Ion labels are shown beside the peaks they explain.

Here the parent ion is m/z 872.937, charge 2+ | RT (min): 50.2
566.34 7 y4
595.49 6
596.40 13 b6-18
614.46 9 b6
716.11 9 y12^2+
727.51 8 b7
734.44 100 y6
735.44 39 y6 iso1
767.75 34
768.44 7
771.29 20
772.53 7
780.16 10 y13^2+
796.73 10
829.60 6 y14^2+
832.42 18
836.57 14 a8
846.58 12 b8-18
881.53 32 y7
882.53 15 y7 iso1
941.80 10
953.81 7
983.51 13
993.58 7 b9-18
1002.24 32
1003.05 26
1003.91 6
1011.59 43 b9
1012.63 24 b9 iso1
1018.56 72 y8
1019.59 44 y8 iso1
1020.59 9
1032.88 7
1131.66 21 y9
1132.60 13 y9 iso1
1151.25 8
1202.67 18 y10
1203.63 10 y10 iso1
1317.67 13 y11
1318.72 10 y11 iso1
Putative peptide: SVQLDALHFPAFEDR (confidence 99%)
Chemical formula: C79H117N21O24; Monoisotopic mass: 1743.8580 Da; Share of listed intensity explained: 71%; Bond coverage: 10 of 14; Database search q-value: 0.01; Protein: Transcription factor Atoh1 (Atoh1, P48985); Location: 283-297; Precursor neutral mass: 1743.859 Da; Residues the ladder does not order: P10-A11, F12-R15

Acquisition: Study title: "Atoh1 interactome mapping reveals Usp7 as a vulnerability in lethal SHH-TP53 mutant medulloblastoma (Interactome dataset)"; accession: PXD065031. The origin of the sample is Mus musculus. Experimental condition: material: SHH medulloblastoma tumor; health: SHH medulloblastoma; extract: Flag/HA tandem affinity purification, on-bead trypsin digest. Digestion of the proteins employed trypsin. Fragmentation: CID; instrument: LTQ Orbitrap Velos. Fragments were measured at unit resolution, so match them within 0.5 m/z.